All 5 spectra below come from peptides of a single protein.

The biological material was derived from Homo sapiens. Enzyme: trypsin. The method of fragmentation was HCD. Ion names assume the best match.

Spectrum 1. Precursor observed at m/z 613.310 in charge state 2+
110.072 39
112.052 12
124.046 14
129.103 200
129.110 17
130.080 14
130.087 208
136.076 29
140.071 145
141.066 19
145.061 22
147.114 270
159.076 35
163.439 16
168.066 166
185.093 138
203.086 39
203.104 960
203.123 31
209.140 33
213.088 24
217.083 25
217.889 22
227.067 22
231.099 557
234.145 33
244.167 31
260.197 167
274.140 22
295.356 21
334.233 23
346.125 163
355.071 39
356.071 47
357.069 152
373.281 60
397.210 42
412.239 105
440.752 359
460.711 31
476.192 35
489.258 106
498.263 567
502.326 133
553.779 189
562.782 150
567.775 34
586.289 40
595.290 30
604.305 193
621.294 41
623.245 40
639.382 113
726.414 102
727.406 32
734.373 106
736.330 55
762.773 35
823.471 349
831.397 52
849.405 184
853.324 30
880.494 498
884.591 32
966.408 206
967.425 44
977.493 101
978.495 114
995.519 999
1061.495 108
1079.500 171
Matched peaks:
m/z 147.114: y1
m/z 260.197: y2
m/z 373.281: y3
m/z 502.326: y4
m/z 639.382: y5
m/z 726.414: y6
m/z 823.471: y7
m/z 412.239: y7++
m/z 880.494: y8
m/z 440.752: y8++
m/z 995.519: y9
m/z 498.263: y9++
m/z 562.782: y10++
m/z 231.099: b2
m/z 346.125: b3
m/z 853.324: b8
m/z 966.408: b9
m/z 1079.500: b10
m/z 129.103: y1-H2O
m/z 130.087: y1-NH3
m/z 977.493: y9-H2O
m/z 978.495: y9-NH3
m/z 489.258: y9-H2O++
m/z 553.779: y10-H2O++
m/z 213.088: b2-H2O
m/z 1061.495: b10-H2O
m/z 203.104: a2
m/z 604.305: precursor-H2O++
m/z 185.093: int. PS
m/z 110.072: imm H
Likeliest peptide: TEN[Deamidated]GPSHELLK
Match probability: 99%

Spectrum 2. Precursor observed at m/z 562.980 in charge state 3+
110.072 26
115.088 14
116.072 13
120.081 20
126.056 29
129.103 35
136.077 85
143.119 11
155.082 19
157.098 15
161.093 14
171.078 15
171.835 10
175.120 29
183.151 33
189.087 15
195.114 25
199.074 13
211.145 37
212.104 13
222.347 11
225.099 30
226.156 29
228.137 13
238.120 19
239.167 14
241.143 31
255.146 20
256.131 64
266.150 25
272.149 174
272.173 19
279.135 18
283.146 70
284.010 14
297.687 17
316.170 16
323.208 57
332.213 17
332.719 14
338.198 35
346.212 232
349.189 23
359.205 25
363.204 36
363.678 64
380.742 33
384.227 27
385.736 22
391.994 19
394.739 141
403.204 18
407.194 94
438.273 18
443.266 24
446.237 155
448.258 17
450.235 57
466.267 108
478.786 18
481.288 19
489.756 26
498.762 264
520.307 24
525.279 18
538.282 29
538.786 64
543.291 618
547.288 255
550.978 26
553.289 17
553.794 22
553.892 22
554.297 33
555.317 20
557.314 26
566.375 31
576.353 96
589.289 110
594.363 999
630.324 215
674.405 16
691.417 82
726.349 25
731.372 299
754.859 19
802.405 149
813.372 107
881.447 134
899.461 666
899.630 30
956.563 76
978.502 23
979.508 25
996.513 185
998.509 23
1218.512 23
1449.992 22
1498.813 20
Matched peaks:
m/z 175.120: y1
m/z 272.173: y2
m/z 359.205: y3
m/z 446.237: y4
m/z 543.291: y5
m/z 272.149: y5++
m/z 630.324: y6
m/z 731.372: y7
m/z 802.405: y8
m/z 899.461: y9
m/z 450.235: y9++
m/z 996.513: y10
m/z 498.762: y10++
m/z 547.288: y11++
m/z 226.156: b2
m/z 384.227: b4
m/z 241.143: b5++
m/z 594.363: b6
m/z 297.687: b6++
m/z 691.417: b7
m/z 346.212: b7++
m/z 394.739: b8++
m/z 443.266: b9++
m/z 956.563: b10
m/z 478.786: b10++
m/z 255.146: y2-NH3
m/z 525.279: y5-H2O
m/z 881.447: y9-H2O
m/z 978.502: y10-H2O
m/z 489.756: y10-H2O++
m/z 538.282: y11-H2O++
m/z 266.150: b3-NH3
m/z 576.353: b6-H2O
m/z 385.736: b8-H2O++
m/z 520.307: b11-H2O++
m/z 155.082: int. PG
m/z 161.093: int. TS-CO
m/z 171.078: int. TS-H2O
m/z 183.151: int. PL-CO
m/z 189.087: int. TS
m/z 195.114: int. PP
m/z 211.145: int. PL
m/z 238.120: int. PGT-H2O
m/z 256.131: int. PGT
m/z 363.204: int. PPPA
m/z 466.267: int. PGTPL
m/z 979.508: y10-H2O isotope
Likeliest peptide: KPGTPLPPPATSPSSPR
Match probability: 99%

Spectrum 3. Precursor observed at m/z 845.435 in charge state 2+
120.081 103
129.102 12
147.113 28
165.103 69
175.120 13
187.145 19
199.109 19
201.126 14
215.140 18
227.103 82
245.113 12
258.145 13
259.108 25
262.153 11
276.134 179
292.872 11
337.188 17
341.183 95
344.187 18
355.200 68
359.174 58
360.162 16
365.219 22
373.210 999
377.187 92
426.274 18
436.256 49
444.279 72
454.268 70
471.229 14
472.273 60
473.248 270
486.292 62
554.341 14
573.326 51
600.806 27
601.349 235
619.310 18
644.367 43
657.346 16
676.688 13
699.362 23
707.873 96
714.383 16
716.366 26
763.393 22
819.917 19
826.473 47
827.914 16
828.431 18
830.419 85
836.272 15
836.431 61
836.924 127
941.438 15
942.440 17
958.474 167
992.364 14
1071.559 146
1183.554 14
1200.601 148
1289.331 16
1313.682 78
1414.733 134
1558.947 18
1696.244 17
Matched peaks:
m/z 175.120: y1
m/z 262.153: y2
m/z 473.248: y4
m/z 601.349: y5
m/z 716.366: y6
m/z 830.419: y7
m/z 958.474: y8
m/z 1071.559: y9
m/z 1200.601: y10
m/z 600.806: y10++
m/z 1313.682: y11
m/z 657.346: y11++
m/z 1414.733: y12
m/z 707.873: y12++
m/z 276.134: b2
m/z 377.187: b3
m/z 619.310: b5
m/z 941.438: y8-NH3
m/z 471.229: y8-NH3++
m/z 1183.554: y10-NH3
m/z 699.362: y12-NH3++
m/z 763.393: y13-NH3++
m/z 259.108: b2-NH3
m/z 359.174: b3-H2O
m/z 360.162: b3-NH3
m/z 714.383: b6-H2O
m/z 836.431: precursor-H2O++
m/z 836.924: precursor-NH3++
m/z 187.145: int. TI-CO
m/z 215.140: int. TI
m/z 341.183: int. DKP
m/z 120.081: imm F
m/z 942.440: y8-NH3 isotope
Likeliest peptide: FQTIELQNDKPNSR
Match probability: 99%

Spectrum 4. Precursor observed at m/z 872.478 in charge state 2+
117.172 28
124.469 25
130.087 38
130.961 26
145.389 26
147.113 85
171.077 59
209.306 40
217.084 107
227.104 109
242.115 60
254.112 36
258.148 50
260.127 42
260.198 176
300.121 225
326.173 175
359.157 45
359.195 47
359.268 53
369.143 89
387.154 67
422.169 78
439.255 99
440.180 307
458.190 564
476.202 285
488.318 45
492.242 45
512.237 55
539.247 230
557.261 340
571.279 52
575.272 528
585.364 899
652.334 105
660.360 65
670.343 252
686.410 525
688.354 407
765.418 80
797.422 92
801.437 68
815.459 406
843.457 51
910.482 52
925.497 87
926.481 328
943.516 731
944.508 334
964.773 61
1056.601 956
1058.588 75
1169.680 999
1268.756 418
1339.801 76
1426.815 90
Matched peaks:
m/z 147.113: y1
m/z 260.198: y2
m/z 359.268: y3
m/z 488.318: y4
m/z 585.364: y5
m/z 686.410: y6
m/z 815.459: y7
m/z 943.516: y8
m/z 1056.601: y9
m/z 1169.680: y10
m/z 1268.756: y11
m/z 1339.801: y12
m/z 1426.815: y13
m/z 217.084: b2
m/z 476.202: b5
m/z 575.272: b6
m/z 688.354: b7
m/z 801.437: b8
m/z 130.087: y1-NH3
m/z 925.497: y8-H2O
m/z 926.481: y8-NH3
m/z 300.121: b3-H2O
m/z 387.154: b4-H2O
m/z 458.190: b5-H2O
m/z 557.261: b6-H2O
m/z 670.343: b7-H2O
m/z 660.360: a7
m/z 227.104: int. PE
m/z 242.115: int. TSA-H2O
m/z 258.148: int. SAV
m/z 260.127: int. TSA
m/z 326.173: int. PEV
m/z 359.157: int. QQ[Deamidated]T
m/z 359.195: int. TSAV
m/z 439.255: int. PEVI
Likeliest peptide: DTTSAVLIQQ[Deamidated]TPEVIK
Match probability: 99%

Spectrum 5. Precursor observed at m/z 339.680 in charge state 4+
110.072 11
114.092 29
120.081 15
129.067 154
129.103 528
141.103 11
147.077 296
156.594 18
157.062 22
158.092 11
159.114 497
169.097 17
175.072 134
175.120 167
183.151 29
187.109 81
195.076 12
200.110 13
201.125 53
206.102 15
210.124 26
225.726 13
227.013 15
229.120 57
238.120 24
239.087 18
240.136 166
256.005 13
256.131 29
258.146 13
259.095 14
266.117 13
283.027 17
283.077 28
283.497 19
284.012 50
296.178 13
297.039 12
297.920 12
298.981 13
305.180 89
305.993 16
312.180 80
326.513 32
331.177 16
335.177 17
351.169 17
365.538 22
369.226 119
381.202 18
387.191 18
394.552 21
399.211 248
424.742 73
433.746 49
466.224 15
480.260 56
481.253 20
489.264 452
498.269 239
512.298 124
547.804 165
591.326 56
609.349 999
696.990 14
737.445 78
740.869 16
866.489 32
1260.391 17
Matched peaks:
m/z 175.120: y1
m/z 312.180: y2
m/z 156.594: y2++
m/z 399.211: y3
m/z 200.110: y3++
m/z 512.298: y4
m/z 609.349: y5
m/z 305.180: y5++
m/z 737.445: y6
m/z 369.226: y6++
m/z 866.489: y7
m/z 433.746: y7++
m/z 498.269: y8++
m/z 547.804: y9++
m/z 365.538: y9+++
m/z 591.326: y10++
m/z 394.552: y10+++
m/z 175.072: b2
m/z 158.092: y1-NH3
m/z 381.202: y3-H2O
m/z 424.742: y7-H2O++
m/z 489.264: y8-H2O++
m/z 157.062: b2-H2O
m/z 147.077: a2
m/z 335.177: precursor-H2O++++
m/z 159.114: int. SV-CO
m/z 169.097: int. SV-H2O
m/z 187.109: int. SV
m/z 201.125: int. LS
m/z 229.120: int. VE
m/z 240.136: int. EK-H2O
m/z 258.146: int. EK
m/z 259.095: int. EE
m/z 387.191: int. EEK
m/z 110.072: imm H
Likeliest peptide: SSSVEEKPLSHR
Match probability: 99%

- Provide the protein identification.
  Serine/threonine-protein phosphatase 2A regulatory subunit B'' subunit alpha (PPP2R3A, Q06190).

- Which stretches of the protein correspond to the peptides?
  SSSVEEKPLSHR (179-190), FQTIELQNDKPNSR (348-361), TENGPSHELLK (433-443), DTTSAVLIQQTPEVIK (650-665), KPGTPLPPPATSPSSPR (673-689).

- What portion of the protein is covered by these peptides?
  The peptides cover 70 of the 1150 residues, i.e. 6%.